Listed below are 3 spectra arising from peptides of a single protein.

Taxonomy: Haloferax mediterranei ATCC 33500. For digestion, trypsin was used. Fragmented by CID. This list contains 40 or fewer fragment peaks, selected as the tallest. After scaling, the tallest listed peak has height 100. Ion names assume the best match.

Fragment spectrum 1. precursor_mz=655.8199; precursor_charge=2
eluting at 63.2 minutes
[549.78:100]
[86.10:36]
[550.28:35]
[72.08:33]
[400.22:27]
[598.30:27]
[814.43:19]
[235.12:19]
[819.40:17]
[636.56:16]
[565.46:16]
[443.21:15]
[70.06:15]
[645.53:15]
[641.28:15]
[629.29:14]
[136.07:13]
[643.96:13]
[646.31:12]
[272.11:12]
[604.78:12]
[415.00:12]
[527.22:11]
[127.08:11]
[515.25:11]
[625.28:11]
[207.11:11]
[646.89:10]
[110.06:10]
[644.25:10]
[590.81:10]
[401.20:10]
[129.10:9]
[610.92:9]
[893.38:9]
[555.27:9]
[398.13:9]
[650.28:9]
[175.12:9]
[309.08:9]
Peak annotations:
175.12	y1
400.22	y3
515.25	y4
814.43	y6
549.78	y8 2+
598.30	y9 2+
893.38	b7-H2O
70.06	immonium P
86.10	immonium L/I
Sequence: DPHFWLDPQR
Estimated probability: 0.99

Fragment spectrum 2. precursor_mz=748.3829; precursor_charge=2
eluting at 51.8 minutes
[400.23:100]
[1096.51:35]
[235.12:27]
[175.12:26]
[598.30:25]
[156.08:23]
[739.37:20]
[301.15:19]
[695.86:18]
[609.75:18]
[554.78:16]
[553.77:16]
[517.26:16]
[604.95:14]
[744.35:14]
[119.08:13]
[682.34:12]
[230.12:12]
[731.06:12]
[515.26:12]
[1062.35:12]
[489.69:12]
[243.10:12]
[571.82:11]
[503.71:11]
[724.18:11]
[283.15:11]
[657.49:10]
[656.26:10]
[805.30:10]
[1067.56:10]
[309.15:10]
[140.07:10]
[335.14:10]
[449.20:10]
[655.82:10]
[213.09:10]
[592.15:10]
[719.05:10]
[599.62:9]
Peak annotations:
175.12	y1
400.23	y3
515.26	y4
598.30	y9 2+
655.82	y10 2+
301.15	b3
682.34	b6
1096.51	b9
283.15	b3-H2O
517.26	b5-H2O
739.37	precursor-H2O 2+
213.09	int(DP)
235.12	int(PH)
Sequence: GKDPHFWLDPQR
Estimated probability: 0.99

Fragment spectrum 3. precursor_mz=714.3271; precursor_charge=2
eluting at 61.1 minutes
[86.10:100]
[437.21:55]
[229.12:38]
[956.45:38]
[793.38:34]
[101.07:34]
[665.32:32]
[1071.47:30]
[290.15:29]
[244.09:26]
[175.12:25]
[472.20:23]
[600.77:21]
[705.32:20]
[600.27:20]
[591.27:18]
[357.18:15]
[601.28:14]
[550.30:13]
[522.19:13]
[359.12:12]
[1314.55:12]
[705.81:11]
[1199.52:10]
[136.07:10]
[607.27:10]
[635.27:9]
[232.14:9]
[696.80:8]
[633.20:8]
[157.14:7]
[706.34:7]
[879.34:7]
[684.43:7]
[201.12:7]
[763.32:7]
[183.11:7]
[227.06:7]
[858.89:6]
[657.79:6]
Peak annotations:
175.12	y1
290.15	y2
437.21	y3
550.30	y4
665.32	y5
793.38	y6
956.45	y7
1071.47	y8
1199.52	y9
600.27	y9 2+
1314.55	y10
657.79	y10 2+
229.12	b2
357.18	b3
472.20	b4
635.27	b5
763.32	b6
591.27	y9-H2O 2+
201.12	a2
607.27	a5
705.32	precursor-H2O 2+
705.81	precursor-NH3 2+
244.09	int(DQ)
359.12	int(DQD)
522.19	int(DQDY)
86.10	immonium L/I
101.07	immonium Q
136.07	immonium Y
600.77	y9 2+ 13C
Sequence: IDQDYQDIFDR
Estimated probability: 0.99

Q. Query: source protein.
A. Adhesin (znuA, I3R775).

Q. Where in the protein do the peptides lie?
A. GKDPHFWLDPQR (161-172), DPHFWLDPQR (163-172), IDQDYQDIFDR (210-220).

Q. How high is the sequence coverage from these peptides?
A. Sequence coverage: 23/358 residues, 6%.